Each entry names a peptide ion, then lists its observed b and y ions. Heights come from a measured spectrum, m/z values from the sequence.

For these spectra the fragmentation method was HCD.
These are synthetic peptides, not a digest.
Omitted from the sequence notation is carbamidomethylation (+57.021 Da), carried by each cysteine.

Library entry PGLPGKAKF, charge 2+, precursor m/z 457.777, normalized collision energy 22
155.081 29 <b2+>
166.086 9 <y1+>
268.166 52 <b3+>
294.181 2 <y2+>
324.197 3 <y6++>
365.218 5 <y3+>
375.237 33 <b8++>
380.739 7 <y7++>
409.250 2 <y8++>
550.335 6 <y5+>
621.372 2 <b7+>
647.388 100 <y6+>
749.467 4 <b8+>
760.472 6 <y7+>
817.493 13 <y8+>

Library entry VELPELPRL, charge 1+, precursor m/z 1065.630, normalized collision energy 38
229.118 96 <b2+>
342.202 42 <b3+>
385.256 97 <y3+>
439.255 18 <b4+>
498.340 74 <y4+>
568.298 35 <b5+>
681.382 14 <b6+>
724.435 82 <y6+>
837.519 100 <y7+>
934.536 6 <b8+>

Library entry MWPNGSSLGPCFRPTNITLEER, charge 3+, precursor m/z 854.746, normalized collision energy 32
175.119 9 <y1+>
304.162 12 <y2+>
318.127 9 <b2+>
647.336 3 <y5+>
816.912 18 <y13++>
845.422 47 <y14++>
901.965 13 <y15++>
945.481 22 <y16++>
988.997 13 <y17++>
1017.507 42 <y18++>
1065.517 3 <b19++>
1072.563 6 <y9+>
1074.529 34 <y19++>
1123.055 100 <y20++>

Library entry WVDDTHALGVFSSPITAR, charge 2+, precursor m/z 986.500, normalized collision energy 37
175.119 53 <y1+>
286.155 8 <b2+>
557.341 18 <y5+>
731.405 23 <y7+>
754.315 14 <b6+>
813.402 10 <b15++>
825.353 25 <b7+>
878.473 52 <y8+>
938.437 12 <b8+>
977.541 21 <y9+>
1034.563 97 <y10+>
1094.526 11 <b10+>
1147.647 100 <y11+>
1218.684 87 <y12+>
1355.743 21 <y13+>
1456.791 9 <y14+>

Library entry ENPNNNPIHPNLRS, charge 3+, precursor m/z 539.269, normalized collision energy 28
106.050 2 <y1+>
244.093 15 <b2+>
293.669 5 <y5++>
362.198 11 <y6++>
418.741 1 <y7++>
467.267 27 <y8++>
489.278 1 <y4+>
524.288 14 <y9++>
581.310 18 <y10++>
586.331 35 <y5+>
638.331 21 <y11++>
683.274 1 <b6+>
686.858 100 <y12++>
723.390 14 <y6+>
836.474 1 <y7+>
893.411 1 <b8+>
933.526 7 <y8+>
1047.569 1 <y9+>
1161.612 1 <y10+>

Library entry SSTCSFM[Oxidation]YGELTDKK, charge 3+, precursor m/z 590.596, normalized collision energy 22
147.113 2 <y1+>
175.071 25 <b2+>
275.208 11 <y2+>
276.119 2 <b3+>
302.687 1 <y5++>
390.235 1 <y3+>
395.719 1 <y7++>
436.150 1 <b4+>
477.251 3 <y8++>
491.282 3 <y4+>
550.768 4 <y9++>
604.366 3 <y5+>
624.302 8 <y10++>
667.818 39 <y11++>
670.250 1 <b6+>
733.409 2 <y6+>
747.834 64 <y12++>
798.358 100 <y13++>
817.286 1 <b7+>
841.874 11 <y14++>
953.494 4 <y8+>
1166.413 1 <b10+>
1334.630 1 <y11+>